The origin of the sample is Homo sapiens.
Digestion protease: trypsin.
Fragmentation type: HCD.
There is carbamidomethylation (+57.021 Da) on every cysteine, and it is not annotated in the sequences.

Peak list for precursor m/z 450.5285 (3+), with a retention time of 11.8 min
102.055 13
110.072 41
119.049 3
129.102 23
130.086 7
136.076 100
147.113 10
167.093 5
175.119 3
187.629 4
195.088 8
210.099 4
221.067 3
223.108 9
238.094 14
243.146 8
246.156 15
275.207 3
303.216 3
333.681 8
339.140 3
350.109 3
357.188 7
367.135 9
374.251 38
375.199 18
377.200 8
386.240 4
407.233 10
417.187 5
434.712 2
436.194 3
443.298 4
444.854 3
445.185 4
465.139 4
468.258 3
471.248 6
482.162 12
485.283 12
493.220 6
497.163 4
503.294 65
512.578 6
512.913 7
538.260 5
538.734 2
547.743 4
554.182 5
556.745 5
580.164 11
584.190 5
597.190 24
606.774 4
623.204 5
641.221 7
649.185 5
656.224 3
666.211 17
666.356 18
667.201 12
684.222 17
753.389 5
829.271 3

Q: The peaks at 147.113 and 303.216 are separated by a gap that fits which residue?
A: Between the peaks lies a gap of 156.103, matching arginine (R), for which the residue mass is 156.101.

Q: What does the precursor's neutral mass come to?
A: First m/z − 1.00728, then × 3: 1348.564 Da.

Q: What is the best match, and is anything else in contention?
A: (+43.01)-GHEDDSYEARK (0.99)

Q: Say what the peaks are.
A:
m/z 102.055: Imm-E
m/z 110.072: Imm-H
m/z 129.102: y1-H2O
m/z 130.086: y1-NH3
m/z 136.076: Imm-Y
m/z 147.113: y1
m/z 187.629: y3 2+
m/z 210.099: a2
m/z 238.094: b2
m/z 243.146: y4-H2O 2+
m/z 303.216: y2
m/z 333.681: y5 2+
m/z 339.140: a3
m/z 357.188: internal EAR
m/z 367.135: b3
m/z 374.251: y3
m/z 377.200: y6 2+
m/z 417.187: y10 3+
m/z 434.712: y7 2+
m/z 444.854: prec-NH3 3+
m/z 445.185: prec-NH3 3+ iso1
m/z 482.162: b4
m/z 485.283: y4-H2O
m/z 497.163: internal HEDD
m/z 503.294: y4
m/z 547.743: y9-H2O 2+
m/z 556.745: y9 2+
m/z 597.190: b5
m/z 656.224: a6
m/z 666.211: b6-H2O
m/z 666.356: y5
m/z 684.222: b6
m/z 753.389: y6
m/z 829.271: b7-H2O